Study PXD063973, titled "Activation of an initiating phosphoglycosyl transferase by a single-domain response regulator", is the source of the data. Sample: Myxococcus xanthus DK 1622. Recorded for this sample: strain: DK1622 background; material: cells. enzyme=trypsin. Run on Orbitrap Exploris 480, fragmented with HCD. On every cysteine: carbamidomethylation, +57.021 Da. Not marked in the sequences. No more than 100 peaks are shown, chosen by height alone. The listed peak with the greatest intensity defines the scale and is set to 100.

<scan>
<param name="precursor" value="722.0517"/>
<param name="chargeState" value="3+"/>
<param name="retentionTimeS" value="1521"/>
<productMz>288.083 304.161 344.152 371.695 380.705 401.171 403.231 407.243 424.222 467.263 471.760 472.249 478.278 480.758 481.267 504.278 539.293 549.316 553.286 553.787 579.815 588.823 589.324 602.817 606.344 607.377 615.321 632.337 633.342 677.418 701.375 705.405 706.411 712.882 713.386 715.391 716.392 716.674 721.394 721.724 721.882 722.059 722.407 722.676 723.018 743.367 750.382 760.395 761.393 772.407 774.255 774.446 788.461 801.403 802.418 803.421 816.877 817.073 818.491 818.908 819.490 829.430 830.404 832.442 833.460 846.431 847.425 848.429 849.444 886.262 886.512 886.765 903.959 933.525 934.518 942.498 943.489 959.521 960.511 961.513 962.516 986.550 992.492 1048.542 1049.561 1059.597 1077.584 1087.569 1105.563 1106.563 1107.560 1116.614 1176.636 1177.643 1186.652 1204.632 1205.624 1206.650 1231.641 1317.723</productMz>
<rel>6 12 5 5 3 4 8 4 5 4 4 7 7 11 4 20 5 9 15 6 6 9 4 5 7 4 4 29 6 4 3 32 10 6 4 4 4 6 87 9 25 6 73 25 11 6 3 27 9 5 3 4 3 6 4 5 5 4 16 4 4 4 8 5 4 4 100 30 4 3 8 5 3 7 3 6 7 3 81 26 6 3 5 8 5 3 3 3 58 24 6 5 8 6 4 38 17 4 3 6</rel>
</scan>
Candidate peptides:
  GVIHAAGVLDDGVLSQQTVER: high
Modifications: none
Intensity explained: 63%
Backbone bonds with an ion: 16 of 20
Protein's organism: Myxococcus xanthus
Precursor neutral mass: 2163.133 Da
Residues whose order the peaks leave open: G1-H4, E20-R21
Fragment ions:
- 288.08: int(DDG)
- 304.16: y2
- 371.70: y6-H2O²⁺
- 380.71: y6²⁺
- 401.17: int(LDDG)
- 403.23: y3
- 407.24: b4
- 424.22: y7²⁺
- 467.26: b10²⁺
- 471.76: y8-H2O²⁺
- 472.25: y8-NH3²⁺
- 478.28: b5
- 480.76: y8²⁺
- 504.28: y4
- 549.32: b6
- 553.29: b12²⁺
- 553.79: b12²⁺ isotope
- 602.82: b13²⁺
- 606.34: b7
- 615.32: y5-NH3
- 632.34: y5
- 633.34: y5 isotope
- 705.41: b8
- 706.41: b8 isotope
- 743.37: y6-NH3
- 760.40: y6
- 761.39: y6 isotope
- 818.49: b9
- 819.49: b9 isotope
- 829.43: y7-H2O
- 830.40: y7-NH3
- 847.43: y7
- 848.43: y7 isotope
- 933.53: b10
- 942.50: y8-H2O
- 943.49: y8-NH3
- 960.51: y8
- 961.51: y8 isotope
- 962.52: y8 2nd isotope
- 1048.54: b11
- 1059.60: y9
- 1087.57: b12-H2O
- 1105.56: b12
- 1106.56: b12 isotope
- 1107.56: b12 2nd isotope
- 1116.61: y10
- 1176.64: a13
- 1177.64: a13 isotope
- 1204.63: b13
- 1231.64: y11
- 1317.72: b14